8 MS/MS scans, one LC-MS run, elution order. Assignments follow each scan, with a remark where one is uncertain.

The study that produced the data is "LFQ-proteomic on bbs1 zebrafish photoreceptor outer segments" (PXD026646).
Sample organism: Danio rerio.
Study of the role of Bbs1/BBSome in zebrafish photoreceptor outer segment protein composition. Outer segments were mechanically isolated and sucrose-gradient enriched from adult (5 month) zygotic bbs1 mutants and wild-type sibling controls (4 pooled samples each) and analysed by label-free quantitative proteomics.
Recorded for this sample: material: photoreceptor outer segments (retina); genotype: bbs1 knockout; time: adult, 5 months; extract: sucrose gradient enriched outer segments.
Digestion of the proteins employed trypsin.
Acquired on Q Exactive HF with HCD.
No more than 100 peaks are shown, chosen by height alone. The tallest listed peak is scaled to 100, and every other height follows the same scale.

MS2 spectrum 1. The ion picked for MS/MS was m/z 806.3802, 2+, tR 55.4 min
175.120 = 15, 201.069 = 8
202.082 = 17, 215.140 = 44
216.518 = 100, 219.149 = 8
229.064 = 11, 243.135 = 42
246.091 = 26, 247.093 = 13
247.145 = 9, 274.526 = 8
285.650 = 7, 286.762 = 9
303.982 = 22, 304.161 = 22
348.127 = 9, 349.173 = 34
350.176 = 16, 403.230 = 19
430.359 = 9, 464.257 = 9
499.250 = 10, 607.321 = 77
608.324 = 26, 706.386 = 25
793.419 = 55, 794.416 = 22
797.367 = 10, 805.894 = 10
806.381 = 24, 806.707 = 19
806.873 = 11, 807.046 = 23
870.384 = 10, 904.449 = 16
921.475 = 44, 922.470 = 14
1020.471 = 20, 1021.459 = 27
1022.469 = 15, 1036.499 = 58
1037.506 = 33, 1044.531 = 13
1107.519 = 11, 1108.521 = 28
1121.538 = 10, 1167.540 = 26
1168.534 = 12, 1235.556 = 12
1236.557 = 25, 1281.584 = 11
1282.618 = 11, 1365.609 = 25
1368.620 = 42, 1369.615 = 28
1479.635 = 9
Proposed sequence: IESNMDQSVGFVER via the M+1 peak
Conf.: very high
Competing matches: none
Bonds covered: 11 of 13
Species: Danio rerio
Order not fixed by the main ion series: I1-E2, G10-F11
Peak assignments: 607.32 = y5; 1036.50 = y9; 793.42 = y7; 215.14 = a2; 921.48 = y8; 1368.62 = y12; 243.14 = b2; 1037.51 = y9 isotope; 1369.62 = y12 isotope; 1167.54 = y10; 246.09 = int(NM); 608.32 = y5 isotope; 706.39 = y6; 304.16 = y2; 794.42 = y7 isotope; 403.23 = y3; 202.08 = int(SN); 904.45 = y8-NH3; 175.12 = y1; 1168.53 = y10 isotope; 1281.58 = y11; 797.37 = p-NH3++; 1479.64 = y13-H2O; 247.15 = int(FV); 219.15 = int(FV-CO)

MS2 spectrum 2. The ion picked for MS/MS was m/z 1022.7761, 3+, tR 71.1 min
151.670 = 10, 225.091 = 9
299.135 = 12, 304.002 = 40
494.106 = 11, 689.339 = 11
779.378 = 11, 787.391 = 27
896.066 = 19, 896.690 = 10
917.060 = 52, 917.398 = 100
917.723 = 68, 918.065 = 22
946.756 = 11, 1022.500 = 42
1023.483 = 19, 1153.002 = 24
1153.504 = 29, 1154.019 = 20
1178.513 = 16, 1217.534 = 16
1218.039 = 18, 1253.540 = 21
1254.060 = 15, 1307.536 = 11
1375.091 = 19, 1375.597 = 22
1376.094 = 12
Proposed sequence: GATSPM(+15.99)AEGGSDSMVDLHEENFPGLESER via the M+1 peak
Conf.: low
Competing matches: none
Peak assignments: 1153.50 = y21++ isotope; 787.39 = y7; 1153.00 = y21++; 1375.60 = y25++ isotope; 1375.09 = y25++; 1218.04 = y22++ isotope; 1217.53 = y22++; 299.14 = b4-H2O; 1376.09 = y25++ 2nd isotope

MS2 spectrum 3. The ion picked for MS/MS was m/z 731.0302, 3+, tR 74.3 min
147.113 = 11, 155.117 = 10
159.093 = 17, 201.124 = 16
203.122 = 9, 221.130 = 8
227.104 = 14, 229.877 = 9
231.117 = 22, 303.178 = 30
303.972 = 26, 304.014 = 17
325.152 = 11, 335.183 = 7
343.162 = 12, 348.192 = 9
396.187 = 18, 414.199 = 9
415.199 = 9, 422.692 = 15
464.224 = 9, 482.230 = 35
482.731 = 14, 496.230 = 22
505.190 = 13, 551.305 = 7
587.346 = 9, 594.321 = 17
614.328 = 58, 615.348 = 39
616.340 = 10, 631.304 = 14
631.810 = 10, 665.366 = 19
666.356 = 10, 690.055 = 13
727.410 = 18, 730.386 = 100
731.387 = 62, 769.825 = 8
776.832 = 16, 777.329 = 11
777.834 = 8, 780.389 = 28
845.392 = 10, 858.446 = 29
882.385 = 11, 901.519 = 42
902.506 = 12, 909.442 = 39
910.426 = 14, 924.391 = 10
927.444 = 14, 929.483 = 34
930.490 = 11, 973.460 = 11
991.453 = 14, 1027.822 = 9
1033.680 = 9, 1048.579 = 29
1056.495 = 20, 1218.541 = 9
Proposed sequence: VMVATQEQM(+15.99)NLAMLPVDQR via the M+1 peak
Conf.: high
Competing matches: none
Bonds covered: 6 of 18
Species: Danio rerio
Order not fixed by the main ion series: V1-M2, V3-L11, P15-D17, Q18-R19
Peak assignments: 614.33 = y5; 929.48 = y8; 303.18 = y2; 858.45 = y7; 231.12 = b2; 727.41 = y6; 343.16 = int(VDQ); 930.49 = y8 isotope; 203.12 = a2

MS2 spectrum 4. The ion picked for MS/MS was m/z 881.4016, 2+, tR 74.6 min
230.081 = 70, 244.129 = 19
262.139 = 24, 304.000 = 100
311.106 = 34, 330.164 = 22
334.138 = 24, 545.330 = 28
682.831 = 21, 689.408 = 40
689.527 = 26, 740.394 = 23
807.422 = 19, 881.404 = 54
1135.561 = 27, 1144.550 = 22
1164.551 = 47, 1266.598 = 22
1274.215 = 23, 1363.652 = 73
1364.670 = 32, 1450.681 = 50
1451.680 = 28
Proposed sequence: YM(+15.99)SPMEAQDFGIIDK via the M+1 peak
Conf.: very high
Competing matches: none
Bonds covered: 7 of 14
Species: Danio rerio
Order not fixed by the main ion series: Y1-M2, E6-Q8, D9-F10, G11-I13, D14-K15
Peak assignments: 1363.65 = y12; 1450.68 = y13; 311.11 = b2; 1451.68 = y13 isotope; 545.33 = y5; 1135.56 = y10; 262.14 = y2; 334.14 = b3-CH4SO; 1266.60 = y11; 807.42 = y7; 244.13 = y2-H2O

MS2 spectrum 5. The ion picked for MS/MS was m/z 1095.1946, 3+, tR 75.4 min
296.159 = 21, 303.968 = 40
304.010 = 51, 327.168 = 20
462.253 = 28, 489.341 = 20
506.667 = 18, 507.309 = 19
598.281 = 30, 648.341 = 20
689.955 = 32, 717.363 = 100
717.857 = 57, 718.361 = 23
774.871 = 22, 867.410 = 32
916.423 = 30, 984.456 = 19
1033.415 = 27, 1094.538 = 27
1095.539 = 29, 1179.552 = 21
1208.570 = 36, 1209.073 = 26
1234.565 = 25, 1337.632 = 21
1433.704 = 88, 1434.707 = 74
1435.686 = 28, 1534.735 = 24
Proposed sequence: STNPPTPATPQSPSADAQTPGTAVQMTWSEVK via the M+1 peak
Conf.: low
Competing matches: none
Peak assignments: 717.36 = y13++; 1433.70 = y13; 1434.71 = y13 isotope; 1208.57 = y23++; 867.41 = b9; 598.28 = b6; 916.42 = y17-NH3++; 462.25 = y4; 1209.07 = y23++ isotope; 1534.74 = y14; 1179.55 = b12; 296.16 = int(PPT); 648.34 = y5

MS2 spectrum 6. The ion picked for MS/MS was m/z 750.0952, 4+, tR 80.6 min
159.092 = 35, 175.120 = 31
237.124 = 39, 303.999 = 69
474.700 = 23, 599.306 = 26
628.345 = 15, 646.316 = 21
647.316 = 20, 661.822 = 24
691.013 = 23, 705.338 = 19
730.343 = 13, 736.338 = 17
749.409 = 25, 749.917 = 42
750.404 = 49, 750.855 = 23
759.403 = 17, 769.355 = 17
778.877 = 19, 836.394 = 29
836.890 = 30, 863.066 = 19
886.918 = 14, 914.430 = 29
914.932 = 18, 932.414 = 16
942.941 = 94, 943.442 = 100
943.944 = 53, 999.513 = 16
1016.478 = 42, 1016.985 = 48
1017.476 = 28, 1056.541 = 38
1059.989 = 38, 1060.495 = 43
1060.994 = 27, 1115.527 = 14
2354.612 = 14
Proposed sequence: TYM(+15.99)GPGQQSFGGVDFSHEGPGFVTWHR
Conf.: high
Competing matches: none
Error: +7.2 ppm
Bonds covered: 12 of 26
Species: Danio rerio
Order not fixed by the main ion series: T1-Q8, G12-V13, H17-E18, P20-V23, T24-H26
Peak assignments: 943.44 = y17++ isotope; 942.94 = y17++; 943.94 = y17++ 2nd isotope; 1016.99 = y18++ isotope; 1060.50 = y19++ isotope; 1016.48 = y18++; 237.12 = a2; 1059.99 = y19++; 1056.54 = y9; 159.09 = immonium W; 175.12 = y1; 836.89 = y14++ isotope; 914.43 = y16++; 836.39 = y14++; 1060.99 = y19++ 2nd isotope; 599.31 = y4; 661.82 = y11++; 705.34 = y12++; 778.88 = y13++; 914.93 = y16++ isotope; 999.51 = y8

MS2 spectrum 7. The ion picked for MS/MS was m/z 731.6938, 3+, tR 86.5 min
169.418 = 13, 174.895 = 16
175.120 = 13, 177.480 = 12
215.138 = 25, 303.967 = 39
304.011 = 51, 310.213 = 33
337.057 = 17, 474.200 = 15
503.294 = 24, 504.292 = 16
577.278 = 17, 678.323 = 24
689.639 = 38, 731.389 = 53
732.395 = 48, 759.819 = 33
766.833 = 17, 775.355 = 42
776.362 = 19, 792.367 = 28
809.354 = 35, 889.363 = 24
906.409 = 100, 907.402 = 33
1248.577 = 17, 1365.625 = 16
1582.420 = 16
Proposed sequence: LTIVDTPGFGDAVNNTESWR via the M+1 peak
Conf.: high
Competing matches: none
Bonds covered: 8 of 19
Order not fixed by the main ion series: L1-T2, I3-T6, P7-F9, G10-V13, E17-W19
Peak assignments: 906.41 = y7; 775.36 = y14++; 310.21 = b3-H2O; 792.37 = y6; 215.14 = b2; 889.36 = y7-NH3; 678.32 = y5; 766.83 = y14-NH3++; 1248.58 = y11; 577.28 = y4; 474.20 = int(PGFGD); 175.12 = y1

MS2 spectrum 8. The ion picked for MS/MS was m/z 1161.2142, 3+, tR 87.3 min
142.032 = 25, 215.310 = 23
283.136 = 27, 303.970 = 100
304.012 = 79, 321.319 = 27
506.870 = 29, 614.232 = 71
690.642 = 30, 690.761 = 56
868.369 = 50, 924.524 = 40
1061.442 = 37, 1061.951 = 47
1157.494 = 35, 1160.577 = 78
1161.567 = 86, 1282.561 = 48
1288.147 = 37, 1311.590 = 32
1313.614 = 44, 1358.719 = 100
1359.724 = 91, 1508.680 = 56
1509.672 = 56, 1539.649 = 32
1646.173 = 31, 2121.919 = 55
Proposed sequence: LERPSELVFSTVPEEEEPEAETISAMDTESK via the M+2 peak
Conf.: low
Competing matches: none
Peak assignments: 1358.72 = b12; 1359.72 = b12 isotope; 614.23 = int(PEEEE); 1509.67 = y14 isotope; 1508.68 = y14; 2121.92 = y19; 868.37 = y8; 1282.56 = y12; 1061.95 = y19++ isotope; 924.52 = b8; 1061.44 = y19++